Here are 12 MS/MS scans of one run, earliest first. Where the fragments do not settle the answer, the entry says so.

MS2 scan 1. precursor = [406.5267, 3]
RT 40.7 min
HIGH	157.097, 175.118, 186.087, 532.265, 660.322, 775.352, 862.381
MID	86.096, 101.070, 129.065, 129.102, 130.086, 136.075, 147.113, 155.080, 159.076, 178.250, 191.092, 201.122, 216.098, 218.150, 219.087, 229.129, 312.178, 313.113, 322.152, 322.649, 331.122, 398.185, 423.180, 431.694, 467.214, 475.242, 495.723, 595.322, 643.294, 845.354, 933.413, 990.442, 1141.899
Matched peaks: 101.07 Imm-Q | 129.07 internal-GA | 129.10 a2 | 136.08 Imm-Y | 157.10 b2 | 159.08 internal-AS | 175.12 y1 | 186.09 internal-QG | 216.10 internal-GAS | 312.18 y2 | 313.11 internal-SDQ-H2O | 322.15 y5-NH3++ | 331.12 internal-SDQ | 423.18 y7-NH3++ | 431.69 y7++ | 467.21 y8++ | 475.24 y3 | 495.72 y9++ | 532.27 y4 | 643.29 y5-NH3 | 660.32 y5 | 775.35 y6 | 845.35 y7-NH3 | 862.38 y7 | 933.41 y8 | 990.44 y9
Peptide: VGAGASDQGYHR
Est. probability: 99%
Cleavages seen: 10 of 11
Stretches of unproven order: V1-G2

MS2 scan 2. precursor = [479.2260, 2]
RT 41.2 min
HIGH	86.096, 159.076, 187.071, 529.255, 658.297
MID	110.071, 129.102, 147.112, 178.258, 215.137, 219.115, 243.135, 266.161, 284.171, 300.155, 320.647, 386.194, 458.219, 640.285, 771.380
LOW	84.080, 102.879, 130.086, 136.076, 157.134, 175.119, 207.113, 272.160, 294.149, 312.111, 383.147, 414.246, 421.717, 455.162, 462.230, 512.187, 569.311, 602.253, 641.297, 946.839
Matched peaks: 84.08 Imm-K-NH3 | 86.10 Imm-L/I | 110.07 Imm-H | 129.10 y1-H2O | 130.09 y1-NH3 | 147.11 y1 | 159.08 a2 | 187.07 b2 | 215.14 internal-LE-CO | 243.14 internal-LE | 266.16 y2-H2O | 272.16 a3 | 284.17 y2 | 300.16 b3 | 312.11 internal-C[+71.0371]H | 320.65 y5-H2O++ | 383.15 internal-AC[+71.0371]H | 386.19 y6++ | 421.72 y7++ | 458.22 y3 | 529.26 y4 | 640.29 y5-H2O | 658.30 y5 | 771.38 y6
Peptide: DALEAC[+71.0371]HK
Est. probability: 90%

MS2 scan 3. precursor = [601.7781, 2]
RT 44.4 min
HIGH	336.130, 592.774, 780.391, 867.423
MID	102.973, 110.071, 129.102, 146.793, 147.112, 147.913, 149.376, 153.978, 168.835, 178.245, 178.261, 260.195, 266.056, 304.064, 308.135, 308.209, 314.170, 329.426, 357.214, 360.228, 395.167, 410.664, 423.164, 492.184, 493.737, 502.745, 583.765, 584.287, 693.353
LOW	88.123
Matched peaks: 110.07 Imm-H | 129.10 y1-H2O | 147.11 y1 | 260.20 y2 | 308.14 a3 | 336.13 b3 | 395.17 a4 | 423.16 b4 | 492.18 b5-H2O | 493.74 y9-H2O++ | 502.75 y9++ | 592.77 precursor-H2O++ | 693.35 y6 | 780.39 y7 | 867.42 y8
Peptide: [-17.0265]-QSHSSGTTC[+71.0371]LK
Est. probability: 90%

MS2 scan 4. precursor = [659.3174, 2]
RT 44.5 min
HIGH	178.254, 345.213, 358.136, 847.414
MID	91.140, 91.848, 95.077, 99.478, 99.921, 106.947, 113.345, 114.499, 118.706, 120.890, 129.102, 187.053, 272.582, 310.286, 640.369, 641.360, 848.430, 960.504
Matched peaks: 358.14 b3 | 847.41 y7 | 960.50 y8
Peptide: (ac)-NNSIITDDEVR
Est. probability: 60%

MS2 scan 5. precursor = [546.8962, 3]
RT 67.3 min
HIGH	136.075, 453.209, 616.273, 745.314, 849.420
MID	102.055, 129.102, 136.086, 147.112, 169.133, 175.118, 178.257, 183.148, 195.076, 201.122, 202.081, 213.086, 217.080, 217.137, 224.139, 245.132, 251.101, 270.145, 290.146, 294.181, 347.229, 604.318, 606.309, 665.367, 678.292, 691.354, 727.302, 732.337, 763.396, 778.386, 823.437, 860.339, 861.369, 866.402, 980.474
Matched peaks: 102.06 Imm-E | 136.08 Imm-Y | 175.12 y1 | 217.08 internal-DT | 290.15 y2 | 453.21 y3 | 616.27 y4 | 678.29 b5 | 727.30 y5-H2O | 745.31 y5 | 860.34 y6
Peptide: M(ox)KTWDTDEYYDR
Est. probability: 99%
Cleavages seen: 7 of 11
Stretches of unproven order: M1-D5
Likely co-fragmented peptide: LMASSPQFGR (2+, m/z 547.28): 245.13 b2 | 604.32 y5 | 691.35 y6 | 778.39 y7 | 849.42 y8

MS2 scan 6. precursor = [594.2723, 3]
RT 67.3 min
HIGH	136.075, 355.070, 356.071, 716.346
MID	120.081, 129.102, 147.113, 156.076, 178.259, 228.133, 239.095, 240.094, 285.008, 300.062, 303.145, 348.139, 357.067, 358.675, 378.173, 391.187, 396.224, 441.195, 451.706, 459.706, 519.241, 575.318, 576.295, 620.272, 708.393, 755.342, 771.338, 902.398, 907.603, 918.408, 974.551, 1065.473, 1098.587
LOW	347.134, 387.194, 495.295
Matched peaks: 120.08 Imm-F | 129.10 y1-H2O | 136.08 Imm-Y | 147.11 y1 | 358.68 y6++ | 378.17 b7++ | 391.19 y3 | 451.71 b8++ | 716.35 y6 | 755.34 b7 | 902.40 b8 | 1065.47 b9
Peptide: KDSHSAEFYPDIDEK
Est. probability: 90%
Cleavages seen: 5 of 14
Stretches of unproven order: K1-E7, P10-I12, D13-E14

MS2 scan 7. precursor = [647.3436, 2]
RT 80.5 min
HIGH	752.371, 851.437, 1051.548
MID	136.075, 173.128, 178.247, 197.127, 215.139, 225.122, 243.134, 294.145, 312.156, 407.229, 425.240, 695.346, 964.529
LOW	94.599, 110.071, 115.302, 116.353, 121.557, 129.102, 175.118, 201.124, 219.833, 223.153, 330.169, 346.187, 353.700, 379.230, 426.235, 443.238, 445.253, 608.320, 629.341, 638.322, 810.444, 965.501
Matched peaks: 175.12 y1 | 197.13 b2 | 443.24 y4 | 638.32 precursor-H2O++ | 752.37 b7 | 851.44 b8 | 965.50 b9
Peptide: VPLESEPVNPGR
Est. probability: 85%
Cleavages seen: 5 of 11
Stretches of unproven order: V1-P2, L3-P7, P10-G11

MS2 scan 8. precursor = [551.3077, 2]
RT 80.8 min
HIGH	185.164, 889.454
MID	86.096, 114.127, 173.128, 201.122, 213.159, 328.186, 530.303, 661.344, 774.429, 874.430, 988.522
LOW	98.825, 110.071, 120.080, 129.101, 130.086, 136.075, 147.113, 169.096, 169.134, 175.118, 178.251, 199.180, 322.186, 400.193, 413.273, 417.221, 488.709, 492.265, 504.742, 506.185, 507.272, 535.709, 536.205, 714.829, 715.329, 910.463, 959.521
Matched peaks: 86.10 Imm-L/I | 175.12 y1 | 185.16 a2 | 213.16 b2 | 328.19 b3 | 400.19 y3-NH3 | 417.22 y3 | 530.30 y4 | 661.34 y5 | 774.43 y6 | 889.45 y7 | 910.46 b8-NH3 | 988.52 y8
Peptide: LVDIMINQR
Est. probability: 99%
Cleavages seen: 7 of 8
Stretches of unproven order: N7-Q8

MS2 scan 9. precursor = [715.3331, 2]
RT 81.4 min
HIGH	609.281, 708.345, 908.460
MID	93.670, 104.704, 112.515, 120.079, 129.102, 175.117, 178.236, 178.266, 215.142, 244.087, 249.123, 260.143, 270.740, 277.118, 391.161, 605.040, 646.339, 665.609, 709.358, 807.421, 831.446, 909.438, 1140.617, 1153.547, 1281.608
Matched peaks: 120.08 Imm-F | 175.12 y1 | 249.12 a2 | 277.12 b2 | 391.16 b3 | 609.28 y4 | 708.35 y5 | 807.42 y6 | 908.46 y7 | 1153.55 y9
Peptide: FENMTVVPYC[+71.0371]R
Est. probability: 90%

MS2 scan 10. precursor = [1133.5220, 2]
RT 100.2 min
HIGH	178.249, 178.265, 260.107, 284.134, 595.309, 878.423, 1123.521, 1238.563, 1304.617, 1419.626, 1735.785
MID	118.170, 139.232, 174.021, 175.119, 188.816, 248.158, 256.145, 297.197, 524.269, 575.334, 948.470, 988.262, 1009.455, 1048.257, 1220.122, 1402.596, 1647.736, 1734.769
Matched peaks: 175.12 y1 | 575.33 y4 | 948.47 y7 | 1009.46 y16++ | 1304.62 y10 | 1402.60 y11-NH3 | 1419.63 y11 | 1647.74 y13 | 1734.77 y14 | 1735.79 y14 isotope
Peptide: FTPWSDLDNQNC[+71.0371]QATWIR
Est. probability: 90%

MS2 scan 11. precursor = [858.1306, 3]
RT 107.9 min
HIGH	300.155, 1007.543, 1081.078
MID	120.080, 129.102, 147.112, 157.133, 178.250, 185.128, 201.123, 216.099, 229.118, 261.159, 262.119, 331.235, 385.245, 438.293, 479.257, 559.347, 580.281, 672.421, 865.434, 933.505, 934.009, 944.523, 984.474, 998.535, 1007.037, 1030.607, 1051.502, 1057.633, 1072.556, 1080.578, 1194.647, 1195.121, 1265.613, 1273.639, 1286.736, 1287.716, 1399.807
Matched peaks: 120.08 Imm-F | 129.10 y1-H2O | 147.11 y1 | 157.13 a2 | 185.13 b2 | 201.12 internal-SL | 216.10 internal-SQ | 229.12 internal-DL | 261.16 internal-LF | 300.16 b3 | 331.24 y3 | 559.35 y5 | 672.42 y6 | 933.51 y17++ | 934.01 y17++ isotope | 998.54 b18-H2O++ | 1007.04 y18++ | 1007.54 y18++ isotope | 1030.61 y10 | 1080.58 y19++ | 1081.08 y19++ isotope | 1194.65 y21++ | 1286.74 y12 | 1399.81 y13
Peptide: IADLFFSQNHIQQGTSLLLDALK
Est. probability: 99%
Cleavages seen: 12 of 22
Stretches of unproven order: I1-A2, S7-H10, G14-L17, L19-D20, A21-L22

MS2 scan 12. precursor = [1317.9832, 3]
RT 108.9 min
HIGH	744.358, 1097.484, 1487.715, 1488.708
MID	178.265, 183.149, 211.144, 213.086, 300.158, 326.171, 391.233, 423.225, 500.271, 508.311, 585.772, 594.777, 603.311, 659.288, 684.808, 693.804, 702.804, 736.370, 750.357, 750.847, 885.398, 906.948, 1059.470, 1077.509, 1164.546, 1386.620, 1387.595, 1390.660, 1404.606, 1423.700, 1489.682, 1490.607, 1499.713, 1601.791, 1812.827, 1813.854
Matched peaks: 183.15 internal-LP-CO | 211.14 internal-LP | 213.09 internal-PD | 300.16 b3 | 326.17 internal-DLP | 391.23 y3 | 423.23 internal-PLPD | 500.27 b5 | 603.31 y5 | 744.36 y13++ | 906.95 y16++ | 1077.51 y9 | 1164.55 y10 | 1386.62 b13-H2O | 1387.60 b13-NH3 | 1390.66 y12 | 1404.61 b13 | 1487.72 y13 | 1488.71 y13 isotope | 1499.71 b14-H2O
Peptide: TPTTVSEQNTEESIIADLPLPDLPPESPTEFPDPFK
Est. probability: 90%
Cleavages seen: 10 of 35
Stretches of unproven order: T1-T3, T4-V5, S6-S13, I14-L20, P21-L23, P25-E26, P28-F31, P32-D33, P34-K36

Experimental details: The sample: organism: Saccharomyces cerevisiae. Enzyme used for proteolysis: trypsin. Acquired with HCD fragmentation.